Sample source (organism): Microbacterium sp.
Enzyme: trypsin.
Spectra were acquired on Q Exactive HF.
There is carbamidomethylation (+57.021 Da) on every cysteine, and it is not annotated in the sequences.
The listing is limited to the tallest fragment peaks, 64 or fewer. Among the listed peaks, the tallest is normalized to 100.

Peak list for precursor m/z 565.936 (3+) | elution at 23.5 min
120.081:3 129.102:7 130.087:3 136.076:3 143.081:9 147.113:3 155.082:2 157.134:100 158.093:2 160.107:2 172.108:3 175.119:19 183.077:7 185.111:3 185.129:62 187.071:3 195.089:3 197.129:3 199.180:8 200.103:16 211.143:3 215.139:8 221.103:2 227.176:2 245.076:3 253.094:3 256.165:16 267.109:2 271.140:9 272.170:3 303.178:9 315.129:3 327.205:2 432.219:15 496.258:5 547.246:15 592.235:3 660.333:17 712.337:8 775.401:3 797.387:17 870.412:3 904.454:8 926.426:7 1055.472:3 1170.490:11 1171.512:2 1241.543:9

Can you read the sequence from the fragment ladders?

Given a precursor m/z of 565.936 and a charge of 3+, the neutral mass equals 1694.786 Da.

The y ions, taken from the C-terminus, build up from water plus a proton (19.018):
y1 175.119: +156.101 = R
y? 303.178: +128.059 = a gap that may be Q, or A + G (this step gives no order)
y? 432.219: +129.041 = E
y? 547.246: +115.027 = D
y? 660.333: +113.087 = L/I
y? 797.387: +137.054 = H
y? 926.426: +129.039 = E
y? 1055.472: +129.046 = E
y? 1170.490: +115.018 = D
y? 1241.543: +71.053 = A
Gap from the last y ion to MH+: 454.25 = residues not identified by this step

b series from the N-terminal end, starting value H+ (1.007):
b2 185.129: +184.122 = a gap that may be A + L/I (this step gives no order)
b3 256.165: +71.036 = A
b4 327.205: +71.040 = A

Joining the ladders at b 327.205 and y 1241.543: 128.05 = Q

Result: [184.122]AAQADEEHLDE[128.059]R, incomplete where a mass is shown. I and L are not distinguished.

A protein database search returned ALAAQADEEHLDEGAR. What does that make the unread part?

The gap of 184.122 is AL, calculated 184.121.
The gap of 128.059 is GA, calculated 128.059.
Its calculated mass is 1694.786 Da, and the precursor gives 1694.786.

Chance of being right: 99%
Matched peaks:
a2	157.134
b2	185.129
y1	175.119
y6	660.333
y7	797.387
internal AQ	200.103
b3	256.165
y4	432.219
y5	547.246
y10	1170.490
y3	303.178
internal AAQ	271.140
y11	1241.543
internal AA	143.081
y8	926.426
internal AQ-CO	172.108
internal DE	245.076
internal AD	187.071
y9	1055.472
internal QAD	315.129
y1-NH3	158.093
b4	327.205
internal EH	267.109